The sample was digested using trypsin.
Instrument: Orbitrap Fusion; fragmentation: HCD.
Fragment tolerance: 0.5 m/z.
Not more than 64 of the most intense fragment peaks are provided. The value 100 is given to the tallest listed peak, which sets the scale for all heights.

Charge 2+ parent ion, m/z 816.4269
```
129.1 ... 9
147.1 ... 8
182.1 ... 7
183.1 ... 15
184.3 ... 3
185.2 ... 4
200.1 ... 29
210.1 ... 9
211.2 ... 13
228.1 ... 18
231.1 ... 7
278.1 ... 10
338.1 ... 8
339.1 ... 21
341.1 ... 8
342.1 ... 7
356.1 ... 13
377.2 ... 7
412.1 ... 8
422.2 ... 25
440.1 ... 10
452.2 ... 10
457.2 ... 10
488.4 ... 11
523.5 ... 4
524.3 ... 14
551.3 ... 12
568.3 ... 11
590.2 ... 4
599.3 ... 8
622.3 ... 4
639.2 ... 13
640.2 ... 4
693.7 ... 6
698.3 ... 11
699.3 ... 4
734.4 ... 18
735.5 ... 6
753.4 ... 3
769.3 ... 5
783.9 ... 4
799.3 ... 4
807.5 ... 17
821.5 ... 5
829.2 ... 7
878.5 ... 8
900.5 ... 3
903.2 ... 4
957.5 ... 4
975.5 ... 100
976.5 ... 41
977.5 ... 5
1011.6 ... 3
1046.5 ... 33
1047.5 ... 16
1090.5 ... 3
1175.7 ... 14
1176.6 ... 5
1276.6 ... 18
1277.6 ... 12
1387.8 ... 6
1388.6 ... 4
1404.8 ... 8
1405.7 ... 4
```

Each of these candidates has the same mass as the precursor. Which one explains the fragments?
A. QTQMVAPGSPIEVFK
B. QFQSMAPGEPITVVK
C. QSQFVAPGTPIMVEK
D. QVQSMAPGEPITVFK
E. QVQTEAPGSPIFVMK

The answer is E, QVQTEAPGSPIFVMK.

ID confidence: 99%
Interpreted peaks: y1-H2O at 129.1; y1 at 147.1; a2 at 200.1; b2-H2O at 210.1; b2-NH3 at 211.2; b2 at 228.1; y2 at 278.1; b3-H2O at 338.1; b3-NH3 at 339.1; b3 at 356.1; y3 at 377.2; b4-NH3 at 440.1; b4 at 457.2; y9^2 at 488.4; y4 at 524.3; b5-H2O at 568.3; b6-H2O at 639.2; y6 at 734.4; y6 iso1 at 735.5; precursor-H2O^2 at 807.5; y7 at 821.5; y8 at 878.5; y9-H2O at 957.5; y9 at 975.5; y9 iso1 at 976.5; y10 at 1046.5; y10 iso1 at 1047.5; b11-H2O at 1090.5; y11 at 1175.7; y11 iso1 at 1176.6; y12 at 1276.6; y12 iso1 at 1277.6; y13-NH3 at 1387.8; y13-NH3 iso1 at 1388.6; y13 at 1404.8; y13 iso1 at 1405.7